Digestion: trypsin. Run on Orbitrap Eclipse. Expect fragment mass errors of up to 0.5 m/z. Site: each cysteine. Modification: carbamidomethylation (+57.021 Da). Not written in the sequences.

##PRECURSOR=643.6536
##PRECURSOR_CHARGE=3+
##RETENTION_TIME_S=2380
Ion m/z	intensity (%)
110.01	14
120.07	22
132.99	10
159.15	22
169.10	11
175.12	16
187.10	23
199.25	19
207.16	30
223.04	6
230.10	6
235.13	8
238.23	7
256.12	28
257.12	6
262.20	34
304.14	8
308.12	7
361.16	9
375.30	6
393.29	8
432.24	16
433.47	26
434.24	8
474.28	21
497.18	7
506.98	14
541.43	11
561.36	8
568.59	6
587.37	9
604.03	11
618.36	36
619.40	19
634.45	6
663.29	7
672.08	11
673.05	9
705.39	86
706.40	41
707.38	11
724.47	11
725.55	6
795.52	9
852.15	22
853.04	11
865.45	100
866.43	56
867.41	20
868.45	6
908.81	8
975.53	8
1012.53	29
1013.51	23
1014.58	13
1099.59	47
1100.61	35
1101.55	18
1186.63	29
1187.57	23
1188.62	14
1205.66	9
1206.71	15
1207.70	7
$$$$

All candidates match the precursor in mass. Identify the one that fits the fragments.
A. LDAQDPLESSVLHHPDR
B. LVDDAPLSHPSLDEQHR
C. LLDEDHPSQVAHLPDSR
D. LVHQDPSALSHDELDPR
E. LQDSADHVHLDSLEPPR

Pick C, LLDEDHPSQVAHLPDSR. b and y ions that find a matching peak: 3 for A, 5 for B, 12 for C, 3 for D and 5 for E.

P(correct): 0.99
Peak identities: 705.39 is b6-H2O; 706.40 is b6-H2O isotope; 262.20 is y2; 852.15 is y15^2; 474.28 is y4; 199.25 is a2; 175.12 is y1; 1206.71 is y11; 110.01 is Imm-H; 604.03 is y11^2; 724.47 is y6; 672.08 is b12^2; 587.37 is y5; 795.52 is y7; 1205.66 is b11; 908.81 is y16^2; 1207.70 is y11 isotope; 568.59 is y15^3; 725.55 is y6 isotope